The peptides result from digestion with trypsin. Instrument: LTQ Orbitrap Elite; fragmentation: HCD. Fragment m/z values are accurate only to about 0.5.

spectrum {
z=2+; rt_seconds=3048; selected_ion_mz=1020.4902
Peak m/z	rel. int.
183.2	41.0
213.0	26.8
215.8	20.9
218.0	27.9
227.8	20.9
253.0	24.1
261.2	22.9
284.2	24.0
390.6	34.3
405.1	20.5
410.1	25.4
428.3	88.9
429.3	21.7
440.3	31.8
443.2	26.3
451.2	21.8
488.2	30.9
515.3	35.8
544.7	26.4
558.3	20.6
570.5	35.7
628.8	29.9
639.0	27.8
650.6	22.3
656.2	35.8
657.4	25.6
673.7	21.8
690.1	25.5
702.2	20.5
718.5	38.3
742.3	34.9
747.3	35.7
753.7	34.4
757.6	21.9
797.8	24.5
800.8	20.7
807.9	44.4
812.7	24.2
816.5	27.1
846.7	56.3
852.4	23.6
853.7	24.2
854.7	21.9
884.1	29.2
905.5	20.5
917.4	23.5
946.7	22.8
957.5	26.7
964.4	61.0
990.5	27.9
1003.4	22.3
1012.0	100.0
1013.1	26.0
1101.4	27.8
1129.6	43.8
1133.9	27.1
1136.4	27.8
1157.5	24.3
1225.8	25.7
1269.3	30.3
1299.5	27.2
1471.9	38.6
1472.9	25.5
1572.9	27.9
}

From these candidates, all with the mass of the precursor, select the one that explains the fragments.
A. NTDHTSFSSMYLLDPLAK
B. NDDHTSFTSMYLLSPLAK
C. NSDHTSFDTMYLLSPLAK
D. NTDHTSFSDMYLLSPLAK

D
Per candidate, the matched b and y ions number 6 for A, 8 for B, 7 for C and 11 for D.

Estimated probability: 0.99
Peaks accounted for: 1012.0: precursor-H2O++, 428.3: y_4+, 1471.9: y_13+, 515.3: y_5+, 656.2: b_6+, 440.3: a_4+, 218.0: y_2+, 1572.9: y_14+, 1136.4: b_10+, 1299.5: b_11+, 1472.9: y_13+ iso1, 451.2: b_4-NH3+, 429.3: y_4+ iso1